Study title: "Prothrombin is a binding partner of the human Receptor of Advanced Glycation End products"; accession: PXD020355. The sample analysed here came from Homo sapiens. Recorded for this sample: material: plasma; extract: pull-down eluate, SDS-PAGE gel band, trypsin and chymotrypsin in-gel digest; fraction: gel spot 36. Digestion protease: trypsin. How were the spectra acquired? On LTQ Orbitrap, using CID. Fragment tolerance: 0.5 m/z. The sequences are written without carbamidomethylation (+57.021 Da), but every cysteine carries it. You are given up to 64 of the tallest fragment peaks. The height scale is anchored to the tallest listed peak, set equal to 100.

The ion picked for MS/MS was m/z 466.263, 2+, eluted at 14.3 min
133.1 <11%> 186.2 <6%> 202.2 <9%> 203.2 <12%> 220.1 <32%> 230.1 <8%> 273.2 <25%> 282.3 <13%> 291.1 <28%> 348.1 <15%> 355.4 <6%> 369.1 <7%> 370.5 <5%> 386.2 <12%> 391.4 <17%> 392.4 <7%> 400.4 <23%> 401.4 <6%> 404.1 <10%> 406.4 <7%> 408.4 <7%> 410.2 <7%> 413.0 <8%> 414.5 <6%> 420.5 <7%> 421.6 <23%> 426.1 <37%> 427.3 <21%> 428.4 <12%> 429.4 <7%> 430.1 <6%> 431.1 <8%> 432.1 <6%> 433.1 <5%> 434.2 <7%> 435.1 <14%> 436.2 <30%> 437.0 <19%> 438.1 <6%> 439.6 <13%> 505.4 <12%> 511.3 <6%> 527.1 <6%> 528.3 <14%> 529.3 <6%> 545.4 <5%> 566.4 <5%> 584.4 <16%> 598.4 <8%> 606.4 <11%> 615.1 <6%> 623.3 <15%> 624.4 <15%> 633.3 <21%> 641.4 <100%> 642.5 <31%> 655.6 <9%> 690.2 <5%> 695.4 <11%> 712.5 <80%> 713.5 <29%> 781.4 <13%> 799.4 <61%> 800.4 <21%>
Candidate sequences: {"IKNTIAANS": 0.95}
Modifications: none
Intensity explained: 37%
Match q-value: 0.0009
Taxon: Homo sapiens
Precursor neutral mass: 930.511 Da
Residues whose order the peaks leave open: I1-A6, N8-S9
Labelled peaks:
220.1  y2
291.1  y3
641.4  b6
712.5  b7
202.2  y2-H2O
203.2  y2-NH3
273.2  y3-H2O
623.3  b6-H2O
695.4  b7-NH3
642.5  b6 M+1
713.5  b7 M+1